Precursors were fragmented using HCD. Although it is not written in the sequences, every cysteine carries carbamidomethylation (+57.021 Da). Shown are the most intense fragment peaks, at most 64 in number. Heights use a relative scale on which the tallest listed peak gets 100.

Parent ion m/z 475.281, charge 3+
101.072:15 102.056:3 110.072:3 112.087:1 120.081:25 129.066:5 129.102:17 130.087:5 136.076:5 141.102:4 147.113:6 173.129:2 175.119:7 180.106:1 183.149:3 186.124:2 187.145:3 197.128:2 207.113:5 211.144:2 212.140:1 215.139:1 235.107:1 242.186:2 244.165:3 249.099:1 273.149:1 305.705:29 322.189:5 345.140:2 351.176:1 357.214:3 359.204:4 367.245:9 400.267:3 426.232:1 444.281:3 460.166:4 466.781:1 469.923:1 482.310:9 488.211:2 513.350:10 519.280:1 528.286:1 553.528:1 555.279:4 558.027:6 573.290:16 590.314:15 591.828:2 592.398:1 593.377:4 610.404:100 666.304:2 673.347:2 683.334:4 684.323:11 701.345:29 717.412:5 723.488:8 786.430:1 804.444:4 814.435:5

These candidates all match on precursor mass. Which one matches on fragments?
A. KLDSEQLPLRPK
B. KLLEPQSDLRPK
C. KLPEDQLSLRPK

Candidate A.

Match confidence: 99%
Peaks accounted for: 147.11 [y1]; 244.17 [y2]; 400.27 [y3]; 513.35 [y4]; 610.40 [y5]; 305.71 [y5++]; 723.49 [y6]; 591.83 [y10++]; 242.19 [b2]; 357.21 [b3]; 573.29 [b5]; 701.35 [b6]; 351.18 [b6++]; 814.44 [b7]; 129.10 [y1-H2O]; 130.09 [y1-NH3]; 593.38 [y5-NH3]; 426.23 [b4-H2O]; 555.28 [b5-H2O]; 683.33 [b6-H2O]; 684.32 [b6-NH3]; 673.35 [a6]; 786.43 [a7]; 183.15 [internal LP-CO]; 211.14 [internal LP]; 345.14 [internal SEQ]; 367.25 [internal PLR]; 460.17 [internal DSEQ]; 101.07 [imm Q]; 102.06 [imm E]; 112.09 [imm R-NH3]